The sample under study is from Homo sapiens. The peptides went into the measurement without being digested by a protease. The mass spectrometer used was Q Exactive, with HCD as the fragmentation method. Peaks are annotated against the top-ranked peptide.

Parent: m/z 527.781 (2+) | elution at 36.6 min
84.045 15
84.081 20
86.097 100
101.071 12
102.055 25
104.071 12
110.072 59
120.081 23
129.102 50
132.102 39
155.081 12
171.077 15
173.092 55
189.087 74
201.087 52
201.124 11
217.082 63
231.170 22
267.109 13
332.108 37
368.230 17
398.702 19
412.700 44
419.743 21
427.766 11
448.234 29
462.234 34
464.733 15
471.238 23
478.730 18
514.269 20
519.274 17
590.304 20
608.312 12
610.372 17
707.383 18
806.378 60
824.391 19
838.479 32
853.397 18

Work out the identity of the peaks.
imm L/I 86.097
a2 189.087
b2 217.082
b7-H2O 806.378
imm H 110.072
b7^2 412.700
y1 132.102
b3 332.108
b8^2 462.234
y7 838.479
imm E 102.055
y2 231.170
y7^2 419.743
imm K-NH3 84.081
b7 824.391
y5 610.372
y3 368.230
imm E-H2O 84.045

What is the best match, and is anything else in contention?
1. SEDLNKHVL (almost certain)